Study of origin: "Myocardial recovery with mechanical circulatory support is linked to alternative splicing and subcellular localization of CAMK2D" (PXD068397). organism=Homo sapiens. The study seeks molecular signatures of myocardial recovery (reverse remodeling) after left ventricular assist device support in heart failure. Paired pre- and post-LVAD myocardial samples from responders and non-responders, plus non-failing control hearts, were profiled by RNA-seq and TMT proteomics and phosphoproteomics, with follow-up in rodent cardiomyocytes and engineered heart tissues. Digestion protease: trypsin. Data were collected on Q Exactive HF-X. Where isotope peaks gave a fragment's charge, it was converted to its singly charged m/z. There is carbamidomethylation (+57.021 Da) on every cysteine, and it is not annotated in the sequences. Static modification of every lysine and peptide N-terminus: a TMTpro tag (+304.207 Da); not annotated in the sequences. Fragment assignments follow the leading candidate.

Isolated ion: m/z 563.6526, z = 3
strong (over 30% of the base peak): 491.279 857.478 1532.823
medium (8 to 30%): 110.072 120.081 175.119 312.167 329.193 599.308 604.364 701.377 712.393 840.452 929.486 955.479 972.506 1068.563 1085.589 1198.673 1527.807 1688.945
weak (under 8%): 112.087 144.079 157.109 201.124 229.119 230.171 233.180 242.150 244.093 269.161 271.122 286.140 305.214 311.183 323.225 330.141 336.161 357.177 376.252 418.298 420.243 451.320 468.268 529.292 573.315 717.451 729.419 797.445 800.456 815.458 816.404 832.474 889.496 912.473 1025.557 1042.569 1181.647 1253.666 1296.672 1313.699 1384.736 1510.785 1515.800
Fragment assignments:
| m/z | ion |
|---|---|
| 112.087 | immonium R-NH3 |
| 157.109 | y1-H2O |
| 175.119 | y1 |
| 201.124 | int(DI-CO) |
| 229.119 | int(DI) |
| 242.150 | int(GAL) |
| 244.093 | int(DGA) |
| 286.140 | int(LDG) |
| 305.214 | cleaved tag |
| 311.183 | y3-H2O |
| 312.167 | y3-NH3 |
| 329.193 | y3 |
| 357.177 | int(LDGA) |
| 376.252 | b1 |
| 468.268 | y4-NH3 |
| 491.279 | b2 |
| 599.308 | y5-NH3 |
| 604.364 | b3 |
| 712.393 | y6-NH3 |
| 717.451 | b4 |
| 729.419 | y6 |
| 800.456 | y7 |
| 832.474 | b5 |
| 840.452 | y8-NH3 |
| 857.478 | y8 |
| 889.496 | b6 |
| 955.479 | y9-NH3 |
| 972.506 | y9 |
| 1068.563 | y10-NH3 |
| 1085.589 | y10 |
| 1181.647 | y11-NH3 |
| 1198.673 | y11 |
| 1296.672 | y12-NH3 |
| 1313.699 | y12 |
| 1688.945 | prec |
Best match: ADILDGALMRPGR
Posterior probability: 0.99
Calculated monoisotopic mass: 1687.9364 Da; Precursor mass error: -0.3 ppm; Matched intensity: 67%; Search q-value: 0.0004; Species: Homo sapiens